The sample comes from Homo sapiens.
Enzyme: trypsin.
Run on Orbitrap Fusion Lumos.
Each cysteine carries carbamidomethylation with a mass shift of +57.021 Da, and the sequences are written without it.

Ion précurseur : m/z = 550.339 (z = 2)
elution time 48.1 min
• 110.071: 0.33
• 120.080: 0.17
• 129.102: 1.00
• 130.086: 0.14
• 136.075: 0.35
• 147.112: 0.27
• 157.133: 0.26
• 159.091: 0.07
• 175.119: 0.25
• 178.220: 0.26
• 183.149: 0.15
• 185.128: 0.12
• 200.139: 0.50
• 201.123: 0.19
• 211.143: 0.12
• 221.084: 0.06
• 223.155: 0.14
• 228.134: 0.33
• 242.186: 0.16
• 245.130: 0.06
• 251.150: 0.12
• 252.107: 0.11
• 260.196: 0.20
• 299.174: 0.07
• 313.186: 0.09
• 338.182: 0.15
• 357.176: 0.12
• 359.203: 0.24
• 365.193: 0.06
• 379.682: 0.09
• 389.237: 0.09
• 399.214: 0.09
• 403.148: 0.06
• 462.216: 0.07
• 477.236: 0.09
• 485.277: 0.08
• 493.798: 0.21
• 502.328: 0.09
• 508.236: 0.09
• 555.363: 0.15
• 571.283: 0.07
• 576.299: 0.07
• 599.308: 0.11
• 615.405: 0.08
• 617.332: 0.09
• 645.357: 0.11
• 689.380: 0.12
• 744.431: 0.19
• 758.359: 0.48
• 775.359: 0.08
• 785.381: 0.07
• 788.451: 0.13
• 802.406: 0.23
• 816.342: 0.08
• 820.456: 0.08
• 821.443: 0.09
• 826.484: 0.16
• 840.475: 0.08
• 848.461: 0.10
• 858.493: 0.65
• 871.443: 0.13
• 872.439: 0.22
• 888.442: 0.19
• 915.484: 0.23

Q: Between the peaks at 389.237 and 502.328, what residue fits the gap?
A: Gap: 113.091 | Match: leucine or isoleucine (L/I) | Residue mass: 113.084

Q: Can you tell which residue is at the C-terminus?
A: The residue is lysine (K).

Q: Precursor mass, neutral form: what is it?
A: It comes to 1098.663 Da, via (m/z − 1.00728) × 2.

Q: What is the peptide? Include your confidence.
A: LKNELLEIK
Chance of being right: 99%

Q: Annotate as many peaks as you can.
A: 129.102 (y(1)-H2O) | 858.493 (y(7)) | 147.112 (y(1)) | 493.798 (y(8)^2+) | 260.196 (y(2)) | 242.186 (b(2)) | 130.086 (y(1)-NH3) | 389.237 (y(3)) | 502.328 (y(4)) | 840.475 (b(7)) | 485.277 (b(4)) | 615.405 (y(5))
Apparently also in the isolation window: ALQVLVDQSK [z=2] - 185.128 (b(2)) | 313.186 (b(3)) | 576.299 (y(5)) | 689.380 (y(6)) | 788.451 (y(7))